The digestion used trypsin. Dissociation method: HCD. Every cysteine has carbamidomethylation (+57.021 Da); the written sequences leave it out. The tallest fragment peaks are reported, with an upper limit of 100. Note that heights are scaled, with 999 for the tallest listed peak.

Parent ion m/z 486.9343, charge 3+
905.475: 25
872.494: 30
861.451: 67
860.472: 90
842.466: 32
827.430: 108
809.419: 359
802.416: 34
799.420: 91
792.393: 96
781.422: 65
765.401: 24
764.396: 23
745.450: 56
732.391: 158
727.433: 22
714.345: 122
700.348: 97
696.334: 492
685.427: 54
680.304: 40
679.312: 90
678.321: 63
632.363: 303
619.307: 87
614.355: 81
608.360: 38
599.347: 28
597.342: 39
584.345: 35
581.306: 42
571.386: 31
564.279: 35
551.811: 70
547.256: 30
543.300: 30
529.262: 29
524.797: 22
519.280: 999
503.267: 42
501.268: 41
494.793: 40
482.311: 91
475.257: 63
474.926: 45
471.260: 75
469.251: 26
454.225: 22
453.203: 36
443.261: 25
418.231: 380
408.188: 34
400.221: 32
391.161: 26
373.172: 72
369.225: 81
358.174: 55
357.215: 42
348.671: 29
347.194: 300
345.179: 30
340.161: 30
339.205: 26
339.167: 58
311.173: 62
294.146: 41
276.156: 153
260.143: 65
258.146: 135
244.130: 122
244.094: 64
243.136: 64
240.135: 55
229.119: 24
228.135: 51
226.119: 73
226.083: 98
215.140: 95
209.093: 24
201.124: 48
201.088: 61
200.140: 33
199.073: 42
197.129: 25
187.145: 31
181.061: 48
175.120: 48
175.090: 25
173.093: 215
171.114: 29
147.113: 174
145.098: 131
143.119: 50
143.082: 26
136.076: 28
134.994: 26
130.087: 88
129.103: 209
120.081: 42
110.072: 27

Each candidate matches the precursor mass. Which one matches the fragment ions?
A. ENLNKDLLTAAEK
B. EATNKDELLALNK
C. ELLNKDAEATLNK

A fits best. Ion types: b and y; matched: 14 for A, 2 for B and 2 for C.

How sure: very high
Ions assigned: 129.103 (y1-H2O); 130.087 (y1-NH3); 143.082 (int. AA); 145.098 (int. TA-CO); 147.113 (y1); 173.093 (int. TA); 187.145 (int. LT-CO); 197.129 (int. LT-H2O); 200.140 (int. NL-CO); 201.088 (int. AE); 201.124 (int. DL-CO); 215.140 (int. LT); 226.083 (b2-H2O); 228.135 (int. NL); 229.119 (int. DL); 244.094 (b2); 244.130 (int. KD); 258.146 (y2-H2O); 260.143 (y5^2+); 276.156 (y2); 339.167 (b3-H2O); 347.194 (y3); 348.671 (b6-H2O^2+); 357.215 (int. KDL); 358.174 (int. NKD); 373.172 (int. TAAE); 400.221 (y4-H2O); 418.231 (y4); 471.260 (int. LNKD); 494.793 (y9^2+); 501.268 (y5-H2O); 519.280 (y5); 543.300 (y10-NH3^2+); 551.811 (y10^2+); 581.306 (b5-H2O); 599.347 (y11-H2O^2+); 614.355 (y6-H2O); 632.363 (y6); 696.334 (b6-H2O); 714.345 (b6); 727.433 (y7-H2O); 745.450 (y7); 809.419 (b7-H2O); 827.430 (b7); 842.466 (y8-H2O); 860.472 (y8)